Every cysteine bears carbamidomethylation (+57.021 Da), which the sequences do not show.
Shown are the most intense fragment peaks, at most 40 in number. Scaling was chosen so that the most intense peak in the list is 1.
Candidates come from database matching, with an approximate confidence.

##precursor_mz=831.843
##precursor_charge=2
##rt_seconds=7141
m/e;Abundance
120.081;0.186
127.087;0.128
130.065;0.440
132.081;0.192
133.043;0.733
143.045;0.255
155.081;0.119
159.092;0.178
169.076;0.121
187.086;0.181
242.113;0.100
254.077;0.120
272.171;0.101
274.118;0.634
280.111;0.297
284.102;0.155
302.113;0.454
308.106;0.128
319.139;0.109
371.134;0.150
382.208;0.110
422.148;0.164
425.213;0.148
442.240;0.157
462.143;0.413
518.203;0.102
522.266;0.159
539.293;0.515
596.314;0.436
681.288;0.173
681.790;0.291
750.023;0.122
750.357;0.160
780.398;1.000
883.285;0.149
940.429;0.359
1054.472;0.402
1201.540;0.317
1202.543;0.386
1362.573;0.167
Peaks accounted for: 120.081 (Imm-F), 127.087 (internal GP-28), 133.043 (Imm-C(cam)), 155.081 (internal GP), 159.092 (Imm-W), 242.113 (internal P[+15.9949]AG), 272.171 (y2), 274.118 (a2), 280.111 (internal CF-28), 284.102 (b2-18), 302.113 (b2), 308.106 (internal CF), 422.148 (internal CFN), 425.213 (y4-17), 442.240 (y4), 462.143 (b3), 522.266 (y5-17), 539.293 (y5), 596.314 (y6), 681.288 (y12^2+), 780.398 (y8), 883.285 (b6), 940.429 (y9), 1054.472 (y10), 1201.540 (y11), 1202.543 (y11 iso1)
Assignment: DWCFNCP[+15.9949]AGPP[+15.9949]GPR (75%)

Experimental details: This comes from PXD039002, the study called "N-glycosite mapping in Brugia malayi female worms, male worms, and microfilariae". The sample was prepared from Brugia malayi. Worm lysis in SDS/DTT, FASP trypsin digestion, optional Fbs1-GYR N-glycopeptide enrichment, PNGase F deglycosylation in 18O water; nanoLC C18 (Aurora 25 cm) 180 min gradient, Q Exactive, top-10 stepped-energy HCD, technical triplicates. Recorded for this sample: material: whole worms; time: adult male; treatment: PNGase F deglycosylation in 18O water; extract: total tryptic peptides (no enrichment). Digestion of the proteins employed trypsin. Instrument: Q Exactive.